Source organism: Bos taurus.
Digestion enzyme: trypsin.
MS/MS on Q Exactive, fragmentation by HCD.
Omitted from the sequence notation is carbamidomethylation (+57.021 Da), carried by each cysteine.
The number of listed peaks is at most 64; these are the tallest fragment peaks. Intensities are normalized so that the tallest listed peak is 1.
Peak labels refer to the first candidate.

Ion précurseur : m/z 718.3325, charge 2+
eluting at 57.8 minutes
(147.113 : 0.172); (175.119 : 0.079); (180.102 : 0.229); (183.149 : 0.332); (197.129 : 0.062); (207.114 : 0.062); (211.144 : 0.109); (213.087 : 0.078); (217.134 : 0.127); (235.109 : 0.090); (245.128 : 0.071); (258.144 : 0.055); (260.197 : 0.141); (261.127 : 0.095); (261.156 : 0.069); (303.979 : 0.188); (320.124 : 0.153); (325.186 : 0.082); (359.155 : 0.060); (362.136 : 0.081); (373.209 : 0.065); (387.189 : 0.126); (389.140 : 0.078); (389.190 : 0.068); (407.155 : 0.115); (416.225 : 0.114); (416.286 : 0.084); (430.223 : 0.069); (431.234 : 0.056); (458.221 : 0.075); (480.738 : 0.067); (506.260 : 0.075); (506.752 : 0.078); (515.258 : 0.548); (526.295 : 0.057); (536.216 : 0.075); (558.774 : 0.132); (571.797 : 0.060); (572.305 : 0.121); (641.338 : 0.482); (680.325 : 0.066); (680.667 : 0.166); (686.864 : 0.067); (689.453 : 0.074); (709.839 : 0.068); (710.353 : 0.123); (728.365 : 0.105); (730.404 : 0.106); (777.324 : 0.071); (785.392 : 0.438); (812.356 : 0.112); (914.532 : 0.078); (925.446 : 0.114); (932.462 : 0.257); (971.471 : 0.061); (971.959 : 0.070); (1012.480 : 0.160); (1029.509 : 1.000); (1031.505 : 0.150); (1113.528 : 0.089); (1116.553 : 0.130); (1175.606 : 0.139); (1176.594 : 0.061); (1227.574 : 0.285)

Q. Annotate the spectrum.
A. 175.12 -> y1 +R, 416.23 -> y4 +GPS, 641.34 -> y6 +PQ, 728.37 -> y7 +S, 785.39 -> y8 +G, 932.46 -> y9 +F, 1029.51 -> y10 +P, 515.26 -> y10++, 1116.55 -> y11 +S, 558.77 -> y11++, 320.12 -> b3 +GDF, 407.16 -> b4 +S, 245.13 -> y2-NH3, 710.35 -> y7-H2O, 458.22 -> y9-NH3++, 1012.48 -> y10-NH3, 506.26 -> y10-H2O++, 506.75 -> y10-NH3++, 389.14 -> b4-H2O, 777.32 -> b8-H2O, 207.11 -> int FS-CO, 235.11 -> int FS

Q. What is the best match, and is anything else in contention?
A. GDFSPFGSPQGPSR (prob. 0.99)

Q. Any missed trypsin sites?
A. The peptide contains none.

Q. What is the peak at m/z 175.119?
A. mz=175.119; ion=y1; description=the last residue (R), charge 1+

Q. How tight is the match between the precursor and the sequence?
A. The m/z calculates to 718.3337, so the error is -1.6 ppm.